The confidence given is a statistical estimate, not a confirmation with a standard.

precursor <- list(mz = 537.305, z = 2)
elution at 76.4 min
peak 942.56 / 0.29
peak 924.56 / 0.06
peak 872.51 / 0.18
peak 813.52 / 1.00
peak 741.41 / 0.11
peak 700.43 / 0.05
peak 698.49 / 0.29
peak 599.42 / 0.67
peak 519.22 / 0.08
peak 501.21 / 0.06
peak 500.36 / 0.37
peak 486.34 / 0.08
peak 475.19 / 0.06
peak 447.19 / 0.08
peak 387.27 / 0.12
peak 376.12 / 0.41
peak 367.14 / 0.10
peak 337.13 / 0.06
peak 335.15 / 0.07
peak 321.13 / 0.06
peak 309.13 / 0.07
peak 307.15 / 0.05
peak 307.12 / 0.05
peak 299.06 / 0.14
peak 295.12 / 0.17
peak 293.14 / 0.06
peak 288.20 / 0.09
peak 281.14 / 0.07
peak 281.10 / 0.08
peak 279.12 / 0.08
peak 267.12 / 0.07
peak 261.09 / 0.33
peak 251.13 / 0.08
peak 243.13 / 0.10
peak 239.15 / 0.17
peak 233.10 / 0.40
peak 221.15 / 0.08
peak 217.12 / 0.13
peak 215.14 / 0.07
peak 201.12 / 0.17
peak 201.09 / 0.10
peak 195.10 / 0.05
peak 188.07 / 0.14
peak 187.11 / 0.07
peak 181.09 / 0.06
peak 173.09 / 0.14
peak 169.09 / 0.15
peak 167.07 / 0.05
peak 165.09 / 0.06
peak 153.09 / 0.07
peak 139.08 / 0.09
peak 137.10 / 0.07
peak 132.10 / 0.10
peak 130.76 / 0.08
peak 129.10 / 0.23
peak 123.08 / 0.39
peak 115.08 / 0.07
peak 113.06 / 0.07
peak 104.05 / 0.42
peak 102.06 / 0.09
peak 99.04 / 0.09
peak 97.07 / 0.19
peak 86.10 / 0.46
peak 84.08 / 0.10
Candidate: MEDVVLVRI (prob. 0.99)
PTMs: none
Intensity explained: 52%
Bonds covered: 8 of 8
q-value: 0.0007
Order not fixed by the main ion series: none
Assignments:
- y7+, 813.52
- y5+, 599.42
- imm(L/I), 86.10
- imm(M), 104.05
- b3+, 376.12
- a2+, 233.10
- y4+, 500.36
- b2+, 261.09
- y8+, 942.56
- y6+, 698.49
- y3+, 387.27
- y1+, 132.10
- imm(E), 102.06
- y2+, 288.20
- a4+, 447.19
- b4+, 475.19
- y8-H2O+, 924.56

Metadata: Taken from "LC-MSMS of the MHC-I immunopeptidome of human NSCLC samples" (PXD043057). Derived from Homo sapiens. Sample details: material: lung tumor tissue; clinical group: non-small cell lung carcinoma; extract: MHC class I immunoprecipitation (W6/32), eluted peptides. The samples were not digested with a protease. Recorded on orbitrap.